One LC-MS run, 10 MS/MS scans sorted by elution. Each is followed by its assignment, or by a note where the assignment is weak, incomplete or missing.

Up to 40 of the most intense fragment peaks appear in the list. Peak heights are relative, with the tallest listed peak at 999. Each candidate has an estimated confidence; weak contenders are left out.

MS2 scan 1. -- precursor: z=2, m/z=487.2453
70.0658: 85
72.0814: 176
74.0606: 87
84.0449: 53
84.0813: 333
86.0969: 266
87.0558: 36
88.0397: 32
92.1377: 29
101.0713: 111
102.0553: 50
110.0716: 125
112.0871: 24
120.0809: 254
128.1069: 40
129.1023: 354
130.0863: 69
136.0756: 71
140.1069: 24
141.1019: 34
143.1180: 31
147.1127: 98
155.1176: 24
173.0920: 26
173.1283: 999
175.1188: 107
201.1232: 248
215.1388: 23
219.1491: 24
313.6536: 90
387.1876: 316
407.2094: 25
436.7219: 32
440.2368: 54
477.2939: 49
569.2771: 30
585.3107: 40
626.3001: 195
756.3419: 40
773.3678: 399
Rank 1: TVFGEH[Carbamidomethyl]AR
Chance of being right: 75%
Alternative assignments: n/a
Identified fragments: imm V at 72.0814, a1+ at 74.0606, imm E-H2O at 84.0449, imm E at 102.0553, imm H at 110.0716, imm R-NH3 at 112.0871, imm F at 120.0809, a2+ at 173.1283, y1+ at 175.1188, b2+ at 201.1232, y5++ at 313.6536, y6++ at 387.1876, y7++ at 436.7219, y3+ at 440.2368, y4+ at 569.2771, y5+ at 626.3001, y6-NH3+ at 756.3419, y6+ at 773.3678

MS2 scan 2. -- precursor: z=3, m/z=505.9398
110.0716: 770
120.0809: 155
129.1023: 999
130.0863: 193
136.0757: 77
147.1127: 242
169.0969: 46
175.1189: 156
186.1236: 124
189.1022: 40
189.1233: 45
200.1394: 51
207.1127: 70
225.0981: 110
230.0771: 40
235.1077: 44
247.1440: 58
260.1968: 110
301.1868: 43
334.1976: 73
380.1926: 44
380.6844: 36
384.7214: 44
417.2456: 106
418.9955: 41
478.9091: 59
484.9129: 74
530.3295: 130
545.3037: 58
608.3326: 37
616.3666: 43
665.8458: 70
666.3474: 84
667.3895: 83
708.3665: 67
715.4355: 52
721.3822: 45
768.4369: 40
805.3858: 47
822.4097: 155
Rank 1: GKN[Deamidated]NEEKVENLIK
Chance of being right: 65%
Alternative assignments: GKNN[Deamidated]EEKVENLIK 35%
The peaks do not settle the modification site.
Identified fragments (best match): y1-H2O+ at 129.1023, y1-NH3+ at 130.0863, y1+ at 147.1127, b2-NH3+ at 169.0969, b2+ at 186.1236, y2+ at 260.1968, y10++ at 608.3326, y5+ at 616.3666, y11++ at 665.8458, y11++ isotope at 666.3474, y6+ at 715.4355, y12-NH3++ at 721.3822

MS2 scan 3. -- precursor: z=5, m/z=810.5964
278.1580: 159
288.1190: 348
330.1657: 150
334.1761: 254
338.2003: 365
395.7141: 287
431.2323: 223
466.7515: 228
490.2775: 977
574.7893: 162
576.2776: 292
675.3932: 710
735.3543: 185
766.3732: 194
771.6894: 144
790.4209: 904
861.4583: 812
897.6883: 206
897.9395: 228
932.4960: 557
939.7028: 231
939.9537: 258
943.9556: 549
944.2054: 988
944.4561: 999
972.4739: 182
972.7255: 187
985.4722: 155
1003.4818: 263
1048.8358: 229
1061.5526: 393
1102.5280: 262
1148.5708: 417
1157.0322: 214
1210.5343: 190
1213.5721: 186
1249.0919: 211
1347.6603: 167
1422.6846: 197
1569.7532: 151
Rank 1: YLGETIDIHSGGQDLVFPHHENEIAQSEAAN[Deamidated]GKPFAR
Chance of being right: 90%
Alternative assignments: n/a
Identified fragments: int GET at 288.1190, int TID at 330.1657, b3+ at 334.1761, y6++ at 338.2003, y7++ at 395.7141, y8++ at 431.2323, y9++ at 466.7515, y4+ at 490.2775, y11++ at 574.7893, y6+ at 675.3932, y20+++ at 735.3543, y7+ at 790.4209, y8+ at 861.4583, y9+ at 932.4960, y18++ at 985.4722, y29+++ at 1048.8358, y20++ at 1102.5280, y11+ at 1148.5708, y13+ at 1347.6603

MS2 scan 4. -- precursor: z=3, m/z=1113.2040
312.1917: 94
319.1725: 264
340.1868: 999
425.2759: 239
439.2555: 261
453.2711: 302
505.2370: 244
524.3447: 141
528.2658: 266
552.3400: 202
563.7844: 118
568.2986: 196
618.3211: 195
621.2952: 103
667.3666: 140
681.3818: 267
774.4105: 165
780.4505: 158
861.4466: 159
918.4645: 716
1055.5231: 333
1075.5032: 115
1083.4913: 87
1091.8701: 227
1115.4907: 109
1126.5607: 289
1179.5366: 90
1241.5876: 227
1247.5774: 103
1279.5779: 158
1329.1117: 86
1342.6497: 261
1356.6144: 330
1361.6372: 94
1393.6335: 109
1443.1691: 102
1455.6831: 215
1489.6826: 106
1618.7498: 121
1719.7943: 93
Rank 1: LPEIVELAEKYEAMTYVDDAHGSGVLGESGR picked at isotope +2
Chance of being right: 90%
Alternative assignments: n/a
Identified fragments: a3+ at 312.1917, y3+ at 319.1725, b3+ at 340.1868, a4+ at 425.2759, int PEIV at 439.2555, b4+ at 453.2711, y5+ at 505.2370, a5+ at 524.3447, y11++ at 528.2658, b5+ at 552.3400, y12++ at 563.7844, int PEIVE at 568.2986, y6+ at 618.3211, y13++ at 621.2952, b6+ at 681.3818, y8+ at 774.4105, y9+ at 861.4466, y10+ at 918.4645, y11+ at 1055.5231, y12+ at 1126.5607, y13+ at 1241.5876, y14+ at 1356.6144, y15+ at 1455.6831, y16+ at 1618.7498, y17+ at 1719.7943

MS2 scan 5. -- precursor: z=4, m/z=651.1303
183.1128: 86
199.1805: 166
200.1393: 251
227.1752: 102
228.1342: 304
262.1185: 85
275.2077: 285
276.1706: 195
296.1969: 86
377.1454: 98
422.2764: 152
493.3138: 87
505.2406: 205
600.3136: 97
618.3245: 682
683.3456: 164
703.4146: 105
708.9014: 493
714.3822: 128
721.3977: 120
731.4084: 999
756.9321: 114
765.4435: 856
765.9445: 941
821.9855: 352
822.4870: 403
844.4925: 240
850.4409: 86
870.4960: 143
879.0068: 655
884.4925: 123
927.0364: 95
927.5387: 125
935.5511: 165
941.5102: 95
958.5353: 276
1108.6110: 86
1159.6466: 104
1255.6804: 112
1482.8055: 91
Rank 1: KNFDLLLNIITRPVLENNAFKK picked at isotope +1
Chance of being right: 99%
Alternative assignments: n/a
Identified fragments: int LL-CO at 199.1805, int LN-CO at 200.1393, int LL at 227.1752, int LN at 228.1342, int NF at 262.1185, y2+ at 275.2077, int FK at 276.1706, int NFD at 377.1454, y3+ at 422.2764, y4+ at 493.3138, b4+ at 505.2406, b5-H2O+ at 600.3136, b5+ at 618.3245, a6+ at 703.4146, y12++ at 708.9014, b6-NH3+ at 714.3822, y6+ at 721.3977, b6+ at 731.4084, y13-NH3++ at 756.9321, y13++ at 765.4435, y13++ isotope at 765.9445, y14++ at 821.9855, y14++ isotope at 822.4870, b7+ at 844.4925, y7+ at 850.4409, y15-NH3++ at 870.4960, y15++ at 879.0068, y16-NH3++ at 927.0364, y16-NH3++ isotope at 927.5387, y16++ at 935.5511, b8-NH3+ at 941.5102, b8+ at 958.5353, y10+ at 1159.6466

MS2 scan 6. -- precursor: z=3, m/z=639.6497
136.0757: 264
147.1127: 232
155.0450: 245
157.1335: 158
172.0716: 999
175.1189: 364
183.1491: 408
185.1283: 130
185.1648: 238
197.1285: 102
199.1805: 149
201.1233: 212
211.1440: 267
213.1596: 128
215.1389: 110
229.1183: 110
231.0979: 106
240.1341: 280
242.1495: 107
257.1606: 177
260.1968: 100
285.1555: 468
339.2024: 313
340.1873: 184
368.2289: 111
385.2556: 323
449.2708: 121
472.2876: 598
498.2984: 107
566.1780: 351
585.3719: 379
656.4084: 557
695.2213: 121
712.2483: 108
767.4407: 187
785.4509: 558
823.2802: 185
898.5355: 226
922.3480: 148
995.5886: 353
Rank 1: GNLVEEQVPLEALSPLR plus an iron(III) ion in place of three protons (+52.911 Da), site not determined
Chance of being right: 90%
Alternative assignments: n/a
Identified fragments: b2-NH3+ at 155.0450, int AL-CO at 157.1335, b2+ at 172.0716, y1+ at 175.1189, int PL-CO at 183.1491, int AL at 185.1283, int LV-CO at 185.1648, int VP at 197.1285, int LS at 201.1233, int PL at 211.1440, int LV at 213.1596, a3+ at 257.1606, b3+ at 285.1555, int PLE at 340.1873, y3-NH3+ at 368.2289, y3+ at 385.2556, y4+ at 472.2876, y9++ at 498.2984, b5+ at 566.1780, y5+ at 585.3719, y6+ at 656.4084, b6+ at 695.2213, y7-H2O+ at 767.4407, y7+ at 785.4509, b7+ at 823.2802, y8+ at 898.5355, b8+ at 922.3480, y9+ at 995.5886

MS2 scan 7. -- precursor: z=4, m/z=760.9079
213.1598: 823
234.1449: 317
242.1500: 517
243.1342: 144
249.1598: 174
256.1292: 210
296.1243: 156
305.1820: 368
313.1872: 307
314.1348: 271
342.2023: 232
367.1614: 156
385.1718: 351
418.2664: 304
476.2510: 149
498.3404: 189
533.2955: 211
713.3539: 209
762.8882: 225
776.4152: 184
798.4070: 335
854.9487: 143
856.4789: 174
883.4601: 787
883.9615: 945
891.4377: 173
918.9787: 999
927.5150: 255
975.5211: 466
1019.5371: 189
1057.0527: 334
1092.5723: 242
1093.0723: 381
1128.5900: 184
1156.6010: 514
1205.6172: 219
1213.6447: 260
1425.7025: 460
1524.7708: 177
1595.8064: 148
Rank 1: VIETTALGAAYLAGLAVGYWKDKN[Deamidated]DISAK picked at isotope +1
Chance of being right: 90%
Alternative assignments: n/a
Identified fragments: b2+ at 213.1598, int ALG at 242.1500, int IE at 243.1342, y3+ at 305.1820, int ALGA at 313.1872, b3+ at 342.2023, y4+ at 418.2664, y5+ at 533.2955, y12++ at 713.3539, y13++ at 762.8882, y7+ at 776.4152, y14++ at 798.4070, y15++ at 854.9487, b9+ at 856.4789, y16++ at 883.4601, y16++ isotope at 883.9615, y8+ at 891.4377, y17++ at 918.9787, b10+ at 927.5150, y18++ at 975.5211, y9+ at 1019.5371, y19++ at 1057.0527, y20++ at 1092.5723, y20++ isotope at 1093.0723, y22++ at 1156.6010, y10+ at 1205.6172, y12+ at 1425.7025, y13+ at 1524.7708, y14+ at 1595.8064

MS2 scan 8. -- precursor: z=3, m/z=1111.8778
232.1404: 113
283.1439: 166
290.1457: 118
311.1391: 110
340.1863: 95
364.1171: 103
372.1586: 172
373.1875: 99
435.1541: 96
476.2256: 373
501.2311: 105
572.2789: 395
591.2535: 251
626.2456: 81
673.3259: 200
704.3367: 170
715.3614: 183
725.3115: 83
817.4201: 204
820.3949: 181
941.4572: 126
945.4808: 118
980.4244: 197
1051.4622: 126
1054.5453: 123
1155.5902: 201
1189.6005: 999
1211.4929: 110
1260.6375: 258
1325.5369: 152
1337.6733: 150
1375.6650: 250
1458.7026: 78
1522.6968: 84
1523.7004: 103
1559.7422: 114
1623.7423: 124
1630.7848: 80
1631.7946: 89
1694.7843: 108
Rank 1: unknown

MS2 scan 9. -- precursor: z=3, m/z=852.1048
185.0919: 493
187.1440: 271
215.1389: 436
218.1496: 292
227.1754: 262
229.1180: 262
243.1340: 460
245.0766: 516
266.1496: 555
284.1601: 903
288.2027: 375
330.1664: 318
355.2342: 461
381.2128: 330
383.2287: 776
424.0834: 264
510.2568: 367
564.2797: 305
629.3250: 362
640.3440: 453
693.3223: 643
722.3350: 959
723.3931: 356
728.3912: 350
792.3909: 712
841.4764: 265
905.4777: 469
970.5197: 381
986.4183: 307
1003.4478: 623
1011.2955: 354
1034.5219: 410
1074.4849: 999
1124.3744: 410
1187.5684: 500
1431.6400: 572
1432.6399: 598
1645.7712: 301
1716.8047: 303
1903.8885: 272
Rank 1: VGIPSVVWATIDELAH[Oxidation]QPDEYAK
Chance of being right: 40%
Alternative assignments: n/a
Identified fragments: y2+ at 218.1496, int PSV-H2O at 266.1496, int PSV at 284.1601, int TID at 330.1664, y3+ at 381.2128, int PSVV at 383.2287, y4+ at 510.2568, int PSVVWA at 640.3440, y6+ at 722.3350, y8-NH3+ at 986.4183, y8+ at 1003.4478, y9+ at 1074.4849, y10+ at 1187.5684, y12+ at 1431.6400, y12+ isotope at 1432.6399, y14+ at 1645.7712, y15+ at 1716.8047

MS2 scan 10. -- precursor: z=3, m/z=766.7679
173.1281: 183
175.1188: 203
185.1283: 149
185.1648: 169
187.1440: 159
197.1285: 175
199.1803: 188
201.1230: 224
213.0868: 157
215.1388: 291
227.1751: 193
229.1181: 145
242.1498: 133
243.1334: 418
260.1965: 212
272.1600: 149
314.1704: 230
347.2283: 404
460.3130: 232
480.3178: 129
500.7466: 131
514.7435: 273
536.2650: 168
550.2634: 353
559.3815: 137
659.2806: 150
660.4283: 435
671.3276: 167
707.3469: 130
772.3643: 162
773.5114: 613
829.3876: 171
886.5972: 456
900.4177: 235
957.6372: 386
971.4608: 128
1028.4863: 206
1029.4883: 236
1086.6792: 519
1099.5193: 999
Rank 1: SM[Dioxidation]TGHLLGAAGAIEAIITVLSIK
Chance of being right: 80%
Alternative assignments: n/a
Identified fragments: int TV-CO at 173.1281, int AI at 185.1283, int IT-CO at 187.1440, int IT-H2O at 197.1285, int LL-CO at 199.1803, int TV at 201.1230, int IT at 215.1388, int LL at 227.1751, int LGA at 242.1498, int IE at 243.1334, y2+ at 260.1965, int AIE at 314.1704, y3+ at 347.2283, y4+ at 460.3130, b11++ at 514.7435, b12++ at 550.2634, y5+ at 559.3815, b6+ at 659.2806, y6+ at 660.4283, b14++ at 671.3276, b7+ at 772.3643, y7+ at 773.5114, b8+ at 829.3876, y8+ at 886.5972, b9+ at 900.4177, y9+ at 957.6372, b10+ at 971.4608, b11+ at 1028.4863, b11+ isotope at 1029.4883, y10+ at 1086.6792, b12+ at 1099.5193

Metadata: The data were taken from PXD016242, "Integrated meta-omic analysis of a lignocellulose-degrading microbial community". Conditions of this sample: organism: SEM1b microbial consortium (Ruminiclostridium thermocellum, Coprothermobacter proteolyticus, Methanothermobacter thermautotrophicus and others); material: cells from culture; medium: spruce cellulose medium; time: 23 h. Enzyme used for proteolysis: trypsin. Instrument: Q Exactive (fragmentation by HCD).